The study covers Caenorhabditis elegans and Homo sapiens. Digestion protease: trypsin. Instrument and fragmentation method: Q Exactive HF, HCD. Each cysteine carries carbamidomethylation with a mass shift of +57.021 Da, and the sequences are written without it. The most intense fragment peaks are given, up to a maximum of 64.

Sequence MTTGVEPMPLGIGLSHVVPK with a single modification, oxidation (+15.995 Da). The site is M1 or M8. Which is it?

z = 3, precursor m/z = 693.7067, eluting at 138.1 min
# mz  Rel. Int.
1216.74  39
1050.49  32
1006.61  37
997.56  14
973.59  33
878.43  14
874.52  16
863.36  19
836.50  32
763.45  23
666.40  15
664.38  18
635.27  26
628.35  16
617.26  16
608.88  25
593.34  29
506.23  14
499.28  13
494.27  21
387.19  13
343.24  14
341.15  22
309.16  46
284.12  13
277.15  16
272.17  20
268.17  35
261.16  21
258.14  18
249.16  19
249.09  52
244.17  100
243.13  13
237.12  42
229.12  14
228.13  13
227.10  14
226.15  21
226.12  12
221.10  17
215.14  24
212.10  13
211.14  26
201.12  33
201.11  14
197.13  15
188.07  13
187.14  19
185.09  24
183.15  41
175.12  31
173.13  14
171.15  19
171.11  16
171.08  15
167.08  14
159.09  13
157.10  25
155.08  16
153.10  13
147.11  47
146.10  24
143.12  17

Agreement with b2 at 249.09, b5 at 506.23 and b6 at 635.27 is found for M1 but not for M8. The site of modification is M1; the peptide is M(ox)TTGVEPMPLGIGLSHVVPK.

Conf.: 99%
Ions assigned: 147.11 [y1], 185.09 [b2-CH4SO], 221.10 [a2], 226.15 [y2-H2O], 228.13 [internal-GIG], 244.17 [y2], 249.09 [b2], 258.14 [internal-TGV], 268.17 [internal-PLG], 343.24 [y3], 387.19 [internal-TGVE], 506.23 [b5], 608.88 [y12^2+], 617.26 [b6-H2O], 635.27 [b6], 666.40 [y6], 836.50 [y8], 863.36 [b8], 1006.61 [y10], 1216.74 [y12]